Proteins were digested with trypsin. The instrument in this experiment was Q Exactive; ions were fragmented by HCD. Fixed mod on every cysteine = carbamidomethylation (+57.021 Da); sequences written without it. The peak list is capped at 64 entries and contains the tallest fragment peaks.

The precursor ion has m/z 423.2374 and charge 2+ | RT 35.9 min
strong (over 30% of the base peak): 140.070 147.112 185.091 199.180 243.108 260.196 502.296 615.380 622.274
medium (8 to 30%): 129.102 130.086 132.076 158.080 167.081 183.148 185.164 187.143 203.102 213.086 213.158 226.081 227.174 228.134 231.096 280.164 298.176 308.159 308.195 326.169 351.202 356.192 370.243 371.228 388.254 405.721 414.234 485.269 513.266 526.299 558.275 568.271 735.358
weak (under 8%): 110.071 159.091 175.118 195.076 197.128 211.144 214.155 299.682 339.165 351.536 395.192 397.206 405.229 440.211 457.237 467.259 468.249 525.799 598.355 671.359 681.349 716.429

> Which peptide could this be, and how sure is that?
ETINQLK
How sure: 0.99
Runners-up: n/a

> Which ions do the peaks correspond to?
y4 = 502.296 | y1 = 147.112 | y5 = 615.380 | y2 = 260.196 | NQ internal = 243.108 | y1-NH3 = 130.086 | y1-H2O = 129.102 | y4-NH3 = 485.269 | b2-H2O = 213.086 | y3 = 388.254 | y3-NH3 = 371.228 | INQ internal = 356.192 | a2 = 203.102 | y5 2+ = 308.195 | b5-H2O = 568.271 | IN internal = 228.134 | p-H2O 2+ = 414.234 | b2 = 231.096 | y3-H2O = 370.243 | b3-H2O = 326.169 | b4-H2O = 440.211 | y6 = 716.429 | b6-H2O = 681.349 | y5-NH3 = 598.355 | y5-NH3 2+ = 299.682 | TINQ internal = 457.237

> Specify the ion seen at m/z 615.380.
You are looking at y5 at m/z 615.380, which corresponds to the last 5 residues (INQLK), charge 1+.

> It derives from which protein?
SWI/SNF-related matrix-associated actin-dependent regulator of chromatin subfamily D member 1 (SMARCD1, Q96GM5), residues 429 to 435.